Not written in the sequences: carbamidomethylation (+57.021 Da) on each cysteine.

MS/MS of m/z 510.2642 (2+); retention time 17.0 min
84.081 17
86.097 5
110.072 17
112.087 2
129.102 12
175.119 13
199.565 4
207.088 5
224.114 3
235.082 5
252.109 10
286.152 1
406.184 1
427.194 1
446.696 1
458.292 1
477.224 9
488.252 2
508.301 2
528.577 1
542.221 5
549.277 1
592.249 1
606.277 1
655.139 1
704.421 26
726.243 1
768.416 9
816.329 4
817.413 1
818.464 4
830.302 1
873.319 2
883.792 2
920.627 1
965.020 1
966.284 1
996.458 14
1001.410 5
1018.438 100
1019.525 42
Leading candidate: HNPVM[Oxidation]LHR (confidence 85%) / another sequence or form (confidence 15%)
Calculated mass: 1018.5131 Da; Mass error: +0.8 ppm; Explained intensity: 41%; Bond coverage: 2 of 7; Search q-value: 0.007; Protein: Threonine--tRNA ligase (thrS, A0A0B7GZ01); Protein positions: 449-456; Order not fixed by the main ion series: H1-N2, P3-H7
Interpreted peaks:
y1+	175.119
y6+	768.416
b2+	252.109
y4-CH4SO+	508.301
y6-CH4SO+	704.421
y7-CH4SO+	818.464
b2-NH3+	235.082
a2+	224.114
prec+	1019.525
imm L/I	86.097
imm H	110.072
imm R-NH3	112.087

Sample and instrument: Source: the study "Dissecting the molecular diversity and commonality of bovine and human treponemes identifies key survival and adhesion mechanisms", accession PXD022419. Recorded for this sample: organism: Treponema phagedenis; material: cell pellet. Proteolytic enzyme: trypsin. The experiment used Q Exactive as its mass spectrometer.